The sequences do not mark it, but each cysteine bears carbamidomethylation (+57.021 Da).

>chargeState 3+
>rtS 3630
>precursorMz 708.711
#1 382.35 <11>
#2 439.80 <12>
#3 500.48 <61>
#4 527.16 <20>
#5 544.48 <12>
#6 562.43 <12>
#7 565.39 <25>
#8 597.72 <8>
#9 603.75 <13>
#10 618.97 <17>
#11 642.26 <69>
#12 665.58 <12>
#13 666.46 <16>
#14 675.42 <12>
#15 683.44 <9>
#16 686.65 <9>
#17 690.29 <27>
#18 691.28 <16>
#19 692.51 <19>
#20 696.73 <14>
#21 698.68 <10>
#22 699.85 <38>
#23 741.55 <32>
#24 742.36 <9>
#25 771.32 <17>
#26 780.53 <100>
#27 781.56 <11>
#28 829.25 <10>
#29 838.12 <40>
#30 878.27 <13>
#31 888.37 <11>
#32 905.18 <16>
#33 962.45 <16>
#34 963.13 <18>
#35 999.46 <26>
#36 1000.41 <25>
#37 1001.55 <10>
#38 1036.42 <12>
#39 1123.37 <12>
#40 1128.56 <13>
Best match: SLDK(+6)DPLLLSGTHVMEGSGR(+6) 99%
Share of listed intensity explained: 54%
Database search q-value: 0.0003
Source protein: Plasma membrane calcium-transporting ATPase 1 (Atp2b1, G5E829)
Observed mass: 2123.111 Da
Interpreted peaks:
| m/z | ion |
|---|---|
| 382.35 | y4 |
| 439.80 | y8 2+ |
| 562.43 | y11 2+ |
| 565.39 | b5 |
| 618.97 | y12 2+ |
| 642.26 | y6 |
| 675.42 | y13 2+ |
| 683.44 | b13-H2O 2+ |
| 692.51 | b13 2+ |
| 741.55 | y7 |
| 742.36 | y7 13C |
| 780.53 | y15 2+ |
| 838.12 | y16 2+ |
| 878.27 | y8 |
| 888.37 | b8 |
| 905.18 | y17 2+ |
| 962.45 | y18 2+ or y9-NH3 |
| 1036.42 | y10 |
| 1123.37 | y11 |

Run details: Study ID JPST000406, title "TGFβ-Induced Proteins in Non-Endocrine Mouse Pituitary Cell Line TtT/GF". The sample analysed here came from Mus musculus. Sample details: strain: TtT/GF; material: cultured cells; silac mix: vehicle (light) and SB431542 TGFβ receptor I inhibitor (heavy); fraction: fraction 8. Digestion was done with trypsin. Data acquired on LTQ Orbitrap. The fragment scans are low resolution (about ±0.5 m/z).